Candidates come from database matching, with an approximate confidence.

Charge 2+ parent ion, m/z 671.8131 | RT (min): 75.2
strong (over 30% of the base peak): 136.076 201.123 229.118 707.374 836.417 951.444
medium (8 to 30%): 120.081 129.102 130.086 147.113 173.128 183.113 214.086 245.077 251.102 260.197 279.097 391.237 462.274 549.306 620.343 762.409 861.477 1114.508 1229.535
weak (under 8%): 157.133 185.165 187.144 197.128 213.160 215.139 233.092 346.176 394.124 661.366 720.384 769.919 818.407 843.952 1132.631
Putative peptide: LDYDESASAMLK (very high, 99%)
Mods: none; Theoretical neutral mass: 1341.6122 Da; Intensity explained: 76%; Bond coverage: 11 of 11; Stretches of unproven order: none
Labelled peaks:
| m/z | ion |
|---|---|
| 147.113 | y1 |
| 260.197 | y2 |
| 391.237 | y3 |
| 462.274 | y4 |
| 549.306 | y5 |
| 620.343 | y6 |
| 707.374 | y7 |
| 836.417 | y8 |
| 951.444 | y9 |
| 1114.508 | y10 |
| 1229.535 | y11 |
| 229.118 | b2 |
| 129.102 | y1-18 |
| 130.086 | y1-17 |
| 818.407 | y8-18 |
| 201.123 | a2 |
| 245.077 | int DE |
| 251.102 | int DY-28 |
| 279.097 | int DY |
| 394.124 | int DYD |
| 136.076 | imm(Y) |

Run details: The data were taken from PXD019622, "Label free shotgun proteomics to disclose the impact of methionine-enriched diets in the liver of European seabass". The sample is from Dicentrarchus labrax. Sample details: material: liver; time: 85 days of feeding. Proteins were proteolysed with trypsin. The mass spectrometer used for acquisition was Q Exactive.